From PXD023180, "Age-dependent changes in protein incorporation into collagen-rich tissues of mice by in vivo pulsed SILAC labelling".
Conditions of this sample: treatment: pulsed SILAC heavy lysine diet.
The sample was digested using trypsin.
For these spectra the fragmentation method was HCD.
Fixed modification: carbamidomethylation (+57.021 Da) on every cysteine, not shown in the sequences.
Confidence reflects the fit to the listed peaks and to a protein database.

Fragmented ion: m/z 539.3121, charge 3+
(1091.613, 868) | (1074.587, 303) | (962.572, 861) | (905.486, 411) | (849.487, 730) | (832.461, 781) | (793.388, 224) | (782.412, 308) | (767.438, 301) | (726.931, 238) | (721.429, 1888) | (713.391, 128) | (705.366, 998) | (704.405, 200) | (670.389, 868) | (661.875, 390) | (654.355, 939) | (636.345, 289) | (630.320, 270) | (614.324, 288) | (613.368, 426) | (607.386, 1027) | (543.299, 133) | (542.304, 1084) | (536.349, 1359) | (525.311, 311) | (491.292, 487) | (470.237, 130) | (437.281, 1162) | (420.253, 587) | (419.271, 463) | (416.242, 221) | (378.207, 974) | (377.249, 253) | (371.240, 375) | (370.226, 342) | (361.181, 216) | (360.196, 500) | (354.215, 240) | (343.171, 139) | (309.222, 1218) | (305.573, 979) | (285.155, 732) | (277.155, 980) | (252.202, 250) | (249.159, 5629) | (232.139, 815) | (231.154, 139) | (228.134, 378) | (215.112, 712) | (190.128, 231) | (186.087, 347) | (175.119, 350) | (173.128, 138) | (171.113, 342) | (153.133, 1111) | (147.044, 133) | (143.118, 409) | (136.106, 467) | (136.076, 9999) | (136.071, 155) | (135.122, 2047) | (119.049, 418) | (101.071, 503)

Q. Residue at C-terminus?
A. It is lysine (K).

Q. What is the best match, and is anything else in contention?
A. YINK(+6.02)EIQNAVQGVK(+6.02)
Conf.: 99%
Could also be: nothing close

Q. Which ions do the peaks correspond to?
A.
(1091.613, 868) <y10> | (1074.587, 303) <y10-NH3> | (962.572, 861) <y9> | (905.486, 411) <none> | (849.487, 730) <y8> | (832.461, 781) <y8-NH3> | (793.388, 224) <none> | (782.412, 308) <none> | (767.438, 301) <b6> | (726.931, 238) <y13^2> | (721.429, 1888) <y7> | (713.391, 128) <none> | (705.366, 998) <none> | (704.405, 200) <y7-NH3> | (670.389, 868) <y12^2> | (661.875, 390) <y12-NH3^2> | (654.355, 939) <b5> | (636.345, 289) <b5-H2O> | (630.320, 270) <none> | (614.324, 288) <none> | (613.368, 426) <y11^2> | (607.386, 1027) <y6> | (543.299, 133) <none> | (542.304, 1084) <none> | (536.349, 1359) <y5> | (525.311, 311) <b4> | (491.292, 487) <int(INK(+6.02)E)> | (470.237, 130) <none> | (437.281, 1162) <y4> | (420.253, 587) <y4-NH3> | (419.271, 463) <y4-H2O> | (416.242, 221) <none> | (378.207, 974) <int(NK(+6.02)E)> | (377.249, 253) <int(K(+6.02)EI)> | (371.240, 375) <none> | (370.226, 342) <none> | (361.181, 216) <none> | (360.196, 500) <int(NK(+6.02)E-H2O)> | (354.215, 240) <none> | (343.171, 139) <none> | (309.222, 1218) <y3> | (305.573, 979) <none> | (285.155, 732) <int(NAV)> | (277.155, 980) <b2> | (252.202, 250) <y2> | (249.159, 5629) <a2> | (232.139, 815) <none> | (231.154, 139) <none> | (228.134, 378) <int(IN)> | (215.112, 712) <none> | (190.128, 231) <none> | (186.087, 347) <int(NA)> | (175.119, 350) <none> | (173.128, 138) <none> | (171.113, 342) <int(AV)> | (153.133, 1111) <y1> | (147.044, 133) <none> | (143.118, 409) <int(AV-CO)> | (136.106, 467) <y1-NH3> | (136.076, 9999) <immonium Y> | (136.071, 155) <none> | (135.122, 2047) <y1-H2O> | (119.049, 418) <none> | (101.071, 503) <immonium Q>

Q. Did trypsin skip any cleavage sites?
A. None were missed.

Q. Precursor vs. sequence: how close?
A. Calculated m/z: 539.3117; error: +0.8 ppm.

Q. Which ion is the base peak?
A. Identity of m/z 136.076: immonium Y - the immonium ion of tyrosine.